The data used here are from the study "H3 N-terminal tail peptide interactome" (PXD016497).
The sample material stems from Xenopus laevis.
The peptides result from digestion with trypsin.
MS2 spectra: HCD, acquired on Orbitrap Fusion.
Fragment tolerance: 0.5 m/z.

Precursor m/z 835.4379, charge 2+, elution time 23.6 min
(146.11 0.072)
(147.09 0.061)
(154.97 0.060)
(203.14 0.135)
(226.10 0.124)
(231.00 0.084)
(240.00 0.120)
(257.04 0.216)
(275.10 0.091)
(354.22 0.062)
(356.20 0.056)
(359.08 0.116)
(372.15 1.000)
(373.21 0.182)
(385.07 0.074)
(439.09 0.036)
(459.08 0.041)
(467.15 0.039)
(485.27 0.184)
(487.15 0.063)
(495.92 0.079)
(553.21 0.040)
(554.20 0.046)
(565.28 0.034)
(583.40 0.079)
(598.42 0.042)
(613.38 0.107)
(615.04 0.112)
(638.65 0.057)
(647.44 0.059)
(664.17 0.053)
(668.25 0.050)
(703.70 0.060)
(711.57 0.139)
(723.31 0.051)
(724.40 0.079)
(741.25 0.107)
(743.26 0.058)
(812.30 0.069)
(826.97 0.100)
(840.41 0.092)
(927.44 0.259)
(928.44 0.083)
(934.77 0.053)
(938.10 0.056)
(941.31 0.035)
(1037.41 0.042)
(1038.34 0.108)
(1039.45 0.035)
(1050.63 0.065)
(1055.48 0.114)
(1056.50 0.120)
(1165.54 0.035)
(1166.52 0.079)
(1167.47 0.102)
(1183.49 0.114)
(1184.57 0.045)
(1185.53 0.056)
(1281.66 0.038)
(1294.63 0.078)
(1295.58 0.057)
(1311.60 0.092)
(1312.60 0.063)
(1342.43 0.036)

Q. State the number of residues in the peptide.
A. Residues: 14.

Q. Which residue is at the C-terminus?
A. Lysine, symbol K.

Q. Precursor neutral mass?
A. The value is 1668.861 Da, the product of (m/z − 1.00728) and 2.

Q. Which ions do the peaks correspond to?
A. 372.15 [y3]; 927.44 [y8]; 257.04 [y2-H2O]; 485.27 [y4]; 373.21 [y3 13C]; 203.14 [a2]; 359.08 [b3]; 1183.49 [y10]; 1055.48 [y9]; 615.04 [b5]; 613.38 [y5]; 741.25 [y6]; 1167.47 [b10-H2O]; 1311.60 [y11]; 840.41 [y7]; 275.10 [y2]; 231.00 [b2]; 928.44 [y8 13C]; 1166.52 [y10-NH3]; 724.40 [y6-NH3]; 1294.63 [y11-NH3]; 812.30 [b7-H2O]; 487.15 [b4]; 1312.60 [y11 13C]; 354.22 [y3-H2O]; 743.26 [b6]; 1295.58 [y11-NH3 13C]; 1185.53 [b10]; 723.31 [y6-H2O]; 1184.57 [y10 13C]; 1037.41 [y9-H2O]; 459.08 [a4]; 467.15 [y4-H2O]; 1281.66 [b11-NH3]; 1165.54 [y10-H2O]

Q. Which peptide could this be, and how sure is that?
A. VMQQQQSVQQLPQK 0.99

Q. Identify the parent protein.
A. Splicing factor 3A subunit 1 (sf3a1.S, A0A8J0UCH1), residues 112 to 125; number of other genes with the same peptide: 2.

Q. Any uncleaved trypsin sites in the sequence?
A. Missed cleavages: none.

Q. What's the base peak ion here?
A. For m/z 372.15, the assignment is y3: the last 3 residues (PQK), charge 1+.

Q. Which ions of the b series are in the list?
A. b2, b3, b4, b5, b6 and b10.